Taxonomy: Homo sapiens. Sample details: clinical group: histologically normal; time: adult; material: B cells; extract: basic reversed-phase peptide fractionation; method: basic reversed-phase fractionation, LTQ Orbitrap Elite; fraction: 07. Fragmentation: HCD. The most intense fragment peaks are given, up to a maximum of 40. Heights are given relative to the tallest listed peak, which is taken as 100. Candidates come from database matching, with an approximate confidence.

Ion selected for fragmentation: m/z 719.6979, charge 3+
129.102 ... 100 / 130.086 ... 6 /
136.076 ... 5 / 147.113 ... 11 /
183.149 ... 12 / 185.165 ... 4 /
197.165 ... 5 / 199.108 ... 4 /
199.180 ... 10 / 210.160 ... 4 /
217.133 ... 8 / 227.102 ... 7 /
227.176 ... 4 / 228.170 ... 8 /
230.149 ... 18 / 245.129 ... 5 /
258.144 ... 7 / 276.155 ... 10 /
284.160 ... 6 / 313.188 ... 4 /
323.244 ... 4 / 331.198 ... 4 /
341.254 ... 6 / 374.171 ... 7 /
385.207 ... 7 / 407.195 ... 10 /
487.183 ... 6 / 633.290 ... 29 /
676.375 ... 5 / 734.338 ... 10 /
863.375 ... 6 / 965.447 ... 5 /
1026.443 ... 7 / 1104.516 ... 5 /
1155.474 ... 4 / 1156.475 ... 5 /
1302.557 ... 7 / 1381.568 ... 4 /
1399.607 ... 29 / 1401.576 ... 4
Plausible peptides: {"KVLSTTKPFEYETPEMEK": "very high, 99%"}
Calculated monoisotopic mass: 2156.0711 Da
Bond coverage: 11 of 17
From protein: Gamma-interferon-inducible protein 16 (IFI16, Q16666)
Neutral mass: 2156.072 Da
Residues the ladder does not order: K1-V2, S4-K7, F9-E10, P14-E15
Peak identities: y1 at 147.113, y2 at 276.155, y3 at 407.195, y5 at 633.290, y6 at 734.338, y7 at 863.375, y8 at 1026.443, y10 at 1302.557, y11 at 1399.607, b2 at 228.170, b3 at 341.254, y1-H2O at 129.102, y1-NH3 at 130.086, y2-H2O at 258.144, b2-H2O at 210.160, b3-H2O at 323.244, internal TP at 199.108, internal PF-CO at 217.133, internal PE at 227.102, internal TK at 230.149, internal PF at 245.129, internal TTK-H2O at 313.188, internal TTK at 331.198, internal PFE at 374.171, internal PEME at 487.183, imm. Y at 136.076